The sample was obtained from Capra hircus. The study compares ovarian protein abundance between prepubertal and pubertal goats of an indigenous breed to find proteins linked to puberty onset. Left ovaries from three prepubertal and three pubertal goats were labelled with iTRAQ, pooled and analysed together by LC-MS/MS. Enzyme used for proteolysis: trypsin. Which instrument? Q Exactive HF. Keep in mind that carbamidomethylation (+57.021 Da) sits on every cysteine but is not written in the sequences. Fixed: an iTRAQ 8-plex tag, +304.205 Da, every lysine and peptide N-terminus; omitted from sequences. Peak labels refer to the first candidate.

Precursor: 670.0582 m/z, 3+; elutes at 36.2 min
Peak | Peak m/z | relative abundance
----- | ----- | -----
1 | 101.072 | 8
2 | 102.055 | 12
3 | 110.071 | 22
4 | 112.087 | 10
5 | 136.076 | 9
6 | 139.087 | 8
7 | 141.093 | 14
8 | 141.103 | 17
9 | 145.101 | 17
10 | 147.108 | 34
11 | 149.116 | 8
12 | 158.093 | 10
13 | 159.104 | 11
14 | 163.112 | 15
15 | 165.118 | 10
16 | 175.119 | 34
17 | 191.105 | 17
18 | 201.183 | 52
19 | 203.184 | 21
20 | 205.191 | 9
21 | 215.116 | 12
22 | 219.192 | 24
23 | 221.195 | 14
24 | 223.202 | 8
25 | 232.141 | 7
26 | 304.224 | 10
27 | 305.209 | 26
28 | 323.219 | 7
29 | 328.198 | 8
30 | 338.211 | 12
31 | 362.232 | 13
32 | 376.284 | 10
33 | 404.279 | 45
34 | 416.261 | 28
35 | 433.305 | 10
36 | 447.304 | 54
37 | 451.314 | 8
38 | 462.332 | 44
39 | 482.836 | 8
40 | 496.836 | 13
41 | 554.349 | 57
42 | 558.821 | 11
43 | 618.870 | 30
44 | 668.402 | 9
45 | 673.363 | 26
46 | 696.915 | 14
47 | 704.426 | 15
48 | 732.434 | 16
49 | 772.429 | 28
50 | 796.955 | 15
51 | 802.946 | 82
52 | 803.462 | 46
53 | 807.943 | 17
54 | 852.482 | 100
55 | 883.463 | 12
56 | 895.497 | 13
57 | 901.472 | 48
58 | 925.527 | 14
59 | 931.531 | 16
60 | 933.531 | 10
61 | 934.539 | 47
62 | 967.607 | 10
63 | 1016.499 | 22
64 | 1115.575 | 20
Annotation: none
Plausible peptides: no confident match